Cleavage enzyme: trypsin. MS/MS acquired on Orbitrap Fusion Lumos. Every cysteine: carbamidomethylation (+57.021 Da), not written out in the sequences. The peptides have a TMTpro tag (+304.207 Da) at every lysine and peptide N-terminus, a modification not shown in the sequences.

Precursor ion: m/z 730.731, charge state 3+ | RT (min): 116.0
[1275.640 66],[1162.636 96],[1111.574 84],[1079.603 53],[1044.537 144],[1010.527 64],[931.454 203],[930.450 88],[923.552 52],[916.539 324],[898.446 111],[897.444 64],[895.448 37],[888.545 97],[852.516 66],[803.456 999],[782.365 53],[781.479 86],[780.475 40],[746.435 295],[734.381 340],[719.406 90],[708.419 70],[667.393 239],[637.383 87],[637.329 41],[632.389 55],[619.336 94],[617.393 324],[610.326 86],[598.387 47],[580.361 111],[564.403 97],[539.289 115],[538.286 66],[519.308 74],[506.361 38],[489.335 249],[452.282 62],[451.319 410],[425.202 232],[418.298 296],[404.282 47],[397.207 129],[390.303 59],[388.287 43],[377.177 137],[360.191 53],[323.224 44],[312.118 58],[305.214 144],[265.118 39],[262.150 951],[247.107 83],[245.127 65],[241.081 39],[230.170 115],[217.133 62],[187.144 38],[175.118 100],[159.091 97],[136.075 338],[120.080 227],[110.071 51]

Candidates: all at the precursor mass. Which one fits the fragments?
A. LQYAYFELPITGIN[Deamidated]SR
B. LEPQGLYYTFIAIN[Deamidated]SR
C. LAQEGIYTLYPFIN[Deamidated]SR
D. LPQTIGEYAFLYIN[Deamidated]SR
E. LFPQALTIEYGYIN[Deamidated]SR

C
The number of matched b and y ions is 4 for A, 4 for B, 15 for C, 4 for D and 4 for E.

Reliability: very high
Interpreted peaks: 120.080 is imm F | 136.075 is imm Y | 175.118 is y1 | 217.133 is internal-PF-CO | 245.127 is internal-PF | 247.107 is internal-YT-H2O | 262.150 is y2 | 265.118 is internal-YT | 305.214 is cleaved tag | 377.177 is y3 | 390.303 is a1 | 418.298 is b1 | 489.335 is b2 | 617.393 is b3 | 637.329 is y5 | 734.381 is y6 | 746.435 is b4 | 803.456 is b5 | 888.545 is a6 | 897.444 is y7 | 916.539 is b6 | 1010.527 is y8 | 1079.603 is b7 | 1111.574 is y9 | 1162.636 is b8-H2O